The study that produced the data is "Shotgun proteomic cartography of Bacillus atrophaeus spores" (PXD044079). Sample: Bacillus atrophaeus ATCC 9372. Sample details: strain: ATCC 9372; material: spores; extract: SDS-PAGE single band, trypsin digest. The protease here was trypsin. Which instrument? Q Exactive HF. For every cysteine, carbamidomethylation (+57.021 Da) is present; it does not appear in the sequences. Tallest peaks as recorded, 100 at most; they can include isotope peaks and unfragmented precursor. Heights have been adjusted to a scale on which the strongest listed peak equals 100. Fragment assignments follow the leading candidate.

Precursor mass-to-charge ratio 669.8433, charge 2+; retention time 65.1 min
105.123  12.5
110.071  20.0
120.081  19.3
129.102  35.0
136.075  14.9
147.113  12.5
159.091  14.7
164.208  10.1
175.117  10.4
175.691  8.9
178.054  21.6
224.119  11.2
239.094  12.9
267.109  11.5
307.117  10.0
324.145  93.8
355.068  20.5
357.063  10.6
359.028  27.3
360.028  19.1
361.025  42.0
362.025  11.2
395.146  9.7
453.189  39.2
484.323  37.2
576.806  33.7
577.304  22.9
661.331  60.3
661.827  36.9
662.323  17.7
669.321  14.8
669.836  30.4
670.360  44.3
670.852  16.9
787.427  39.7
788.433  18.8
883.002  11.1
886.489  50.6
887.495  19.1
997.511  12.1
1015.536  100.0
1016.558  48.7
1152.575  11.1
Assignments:
y1+ +R 175.117
y4+ +VLP 484.323
y7+ +STD 787.427
y8+ +V 886.489
y9+ +E 1015.536
y10+ +H 1152.575
y10++ 576.806
b2+ +WH 324.145
b3+ +E 453.189
y9-H2O+ 997.511
precursor-NH3++ 661.331
internal-HE 267.109
imm. H 110.071
imm. W 159.091
y10++ M+1 577.304
precursor-NH3++ M+1 661.827
precursor-NH3++ M+2 662.323
y7+ M+1 788.433
y8+ M+1 887.495
Hits:
1) WHEVSTDVLPR (confidence 99%)
Elemental formula: C60H91N17O18 | Monoisotopic mass: 1337.6728 Da | Mass error: -0.6 ppm | Source protein: Hydrolase (BATR1942_05040, A0ABN3ZAX2) | Position in protein: 169-179 | Species: Bacillus atrophaeus | Observed mass: 1337.672 Da